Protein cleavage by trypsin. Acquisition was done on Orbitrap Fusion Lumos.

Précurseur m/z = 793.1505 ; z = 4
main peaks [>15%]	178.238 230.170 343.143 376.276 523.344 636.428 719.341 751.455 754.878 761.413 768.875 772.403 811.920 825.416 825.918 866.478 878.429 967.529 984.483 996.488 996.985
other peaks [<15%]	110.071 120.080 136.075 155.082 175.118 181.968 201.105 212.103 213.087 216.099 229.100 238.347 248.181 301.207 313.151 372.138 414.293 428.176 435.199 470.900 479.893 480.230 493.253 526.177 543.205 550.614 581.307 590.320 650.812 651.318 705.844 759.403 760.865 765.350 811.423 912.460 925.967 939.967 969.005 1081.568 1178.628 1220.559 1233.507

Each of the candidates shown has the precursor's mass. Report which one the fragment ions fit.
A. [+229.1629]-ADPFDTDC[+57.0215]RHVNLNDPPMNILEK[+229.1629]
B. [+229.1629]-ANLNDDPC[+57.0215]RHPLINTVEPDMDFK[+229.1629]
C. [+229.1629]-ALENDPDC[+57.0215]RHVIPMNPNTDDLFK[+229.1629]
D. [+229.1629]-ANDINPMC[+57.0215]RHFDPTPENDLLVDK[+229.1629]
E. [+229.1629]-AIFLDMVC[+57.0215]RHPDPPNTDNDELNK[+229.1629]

C, which is [+229.1629]-ALENDPDC[+57.0215]RHVIPMNPNTDDLFK[+229.1629]. b and y ions with a match: 2 for A, 4 for B, 19 for C, 4 for D and 5 for E.

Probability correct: 99%
Labelled peaks:
* 110.071 = imm(H)
* 120.080 = imm(F)
* 201.105 = int PM-CO
* 212.103 = int NP
* 213.087 = int DP
* 216.099 = int NT
* 229.100 = int PM
* 230.170 = intact tag
* 301.207 = b1
* 313.151 = int PNT
* 343.143 = int PMN
* 376.276 = y1
* 414.293 = b2
* 428.176 = int PNTD
* 479.893 = b10(3+)
* 480.230 = b10(3+) M+1
* 523.344 = y2
* 543.205 = int PNTDD
* 550.614 = b12(3+)
* 581.307 = y8-NH3(2+)
* 636.428 = y3
* 650.812 = b9(2+)
* 651.318 = b9(2+) M+1
* 719.341 = b10(2+)
* 751.455 = y4
* 765.350 = int PDC[+57.0215]RHV
* 768.875 = b11(2+)
* 772.403 = b5
* 825.416 = b12(2+)
* 825.918 = b12(2+) M+1
* 866.478 = y5
* 967.529 = y6
* 984.483 = b7
* 996.488 = b15(2+)
* 1081.568 = y7
* 1178.628 = y8